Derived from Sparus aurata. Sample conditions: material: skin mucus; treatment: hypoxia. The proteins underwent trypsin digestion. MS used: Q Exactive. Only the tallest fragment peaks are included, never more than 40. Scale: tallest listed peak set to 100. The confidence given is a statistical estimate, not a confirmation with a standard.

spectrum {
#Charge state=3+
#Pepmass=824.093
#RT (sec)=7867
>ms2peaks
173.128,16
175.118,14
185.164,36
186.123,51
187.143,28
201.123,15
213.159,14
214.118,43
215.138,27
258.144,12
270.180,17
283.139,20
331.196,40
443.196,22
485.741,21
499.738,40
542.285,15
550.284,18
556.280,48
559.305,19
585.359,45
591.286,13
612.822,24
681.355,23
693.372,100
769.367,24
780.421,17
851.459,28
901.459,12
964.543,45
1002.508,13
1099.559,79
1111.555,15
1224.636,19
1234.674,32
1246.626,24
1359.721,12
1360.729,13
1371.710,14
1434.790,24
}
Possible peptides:
- C[+57.0215]KTEAHTGLLLFPTNEVLDPSK [fairly confident, 90%]
Modified residues: carbamidomethylation on C1
Formula: C109H176N28O35S
Matched intensity: 39%
Observed mass: 2469.257 Da
Ions assigned: 331.196 is y3 | 559.305 is y5 | 901.459 is y8 | 1002.508 is y9 | 1099.559 is y10 | 550.284 is y10(2+) | 1246.626 is y11 | 1359.721 is y12 | 443.196 is b8(2+) | 499.738 is b9(2+) | 1111.555 is b10 | 556.280 is b10(2+) | 1224.636 is b11 | 612.822 is b11(2+) | 1371.710 is b12 | 542.285 is y5-17 | 1360.729 is y12 M+1